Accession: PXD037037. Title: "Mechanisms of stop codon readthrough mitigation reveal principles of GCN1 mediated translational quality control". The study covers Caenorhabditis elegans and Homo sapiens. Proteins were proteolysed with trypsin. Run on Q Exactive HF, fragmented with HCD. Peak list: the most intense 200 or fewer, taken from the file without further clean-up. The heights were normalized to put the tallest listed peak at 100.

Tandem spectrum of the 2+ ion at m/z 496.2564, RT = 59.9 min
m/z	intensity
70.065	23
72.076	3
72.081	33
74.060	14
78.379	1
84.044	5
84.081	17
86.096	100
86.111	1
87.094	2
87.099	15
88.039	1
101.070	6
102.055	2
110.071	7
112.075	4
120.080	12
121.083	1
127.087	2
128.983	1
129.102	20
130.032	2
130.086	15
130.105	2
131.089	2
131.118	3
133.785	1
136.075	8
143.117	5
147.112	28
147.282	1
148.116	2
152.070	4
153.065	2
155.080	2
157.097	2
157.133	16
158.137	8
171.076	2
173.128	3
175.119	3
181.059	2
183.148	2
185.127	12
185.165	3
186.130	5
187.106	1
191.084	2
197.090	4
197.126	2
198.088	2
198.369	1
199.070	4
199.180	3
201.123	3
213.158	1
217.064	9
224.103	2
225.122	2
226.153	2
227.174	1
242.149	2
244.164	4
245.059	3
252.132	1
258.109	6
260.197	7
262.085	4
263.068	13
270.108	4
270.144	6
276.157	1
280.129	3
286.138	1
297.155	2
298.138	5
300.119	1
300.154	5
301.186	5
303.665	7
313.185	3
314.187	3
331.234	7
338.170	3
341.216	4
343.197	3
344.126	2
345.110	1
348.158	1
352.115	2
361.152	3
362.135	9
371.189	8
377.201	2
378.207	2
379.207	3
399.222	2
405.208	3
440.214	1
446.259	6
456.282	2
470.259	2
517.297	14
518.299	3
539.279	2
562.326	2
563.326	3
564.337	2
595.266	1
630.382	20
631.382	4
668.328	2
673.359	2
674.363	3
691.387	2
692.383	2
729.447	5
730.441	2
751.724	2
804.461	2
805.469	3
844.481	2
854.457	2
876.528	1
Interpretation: M[Oxidation]N[Deamidated]VLADALK
Certainty: 99%
Modifications: oxidation on M1 and deamidation on N2; Elemental formula: C42H74N10O15S; Monoisotopic mass: 990.5056 Da; Precursor error: -7.4 ppm; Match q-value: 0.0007; Source protein: Small ribosomal subunit protein uS8 (RPS15A, P62244); Location: 4-12
Annotation: y_1+ = 147.11, y_2+ = 260.20, y_3+ = 331.23, y_4+ = 446.26, y_5+ = 517.30, y_6+ = 630.38, y_7+ = 729.45, y_8+ = 844.48, b_2+ = 263.07, b_3+ = 362.14, y_1-H2O+ = 129.10, y_1-NH3+ = 130.09, b_2-CH4SO+ = 199.07, b_2-H2O+ = 245.06, b_3-CH4SO+ = 298.14, b_3-H2O+ = 344.13, b_3-NH3+ = 345.11, b_7-CH4SO+ = 668.33, int. LA-CO = 157.13, int. LA = 185.13, int. VL-CO = 185.17, int. VL = 213.16, int. ADA = 258.11, int. LAD = 300.15, int. LADA = 371.19, int. N[Deamidated]VLA = 399.22, immonium V = 72.08, immonium K-NH3 = 84.08, immonium L/I = 86.10, immonium D = 88.04, immonium L/I isotope = 87.10, y_1-H2O+ isotope = 130.11, y_1-NH3+ isotope = 131.09, y_1+ isotope = 148.12, y_5+ isotope = 518.30, y_6+ isotope = 631.38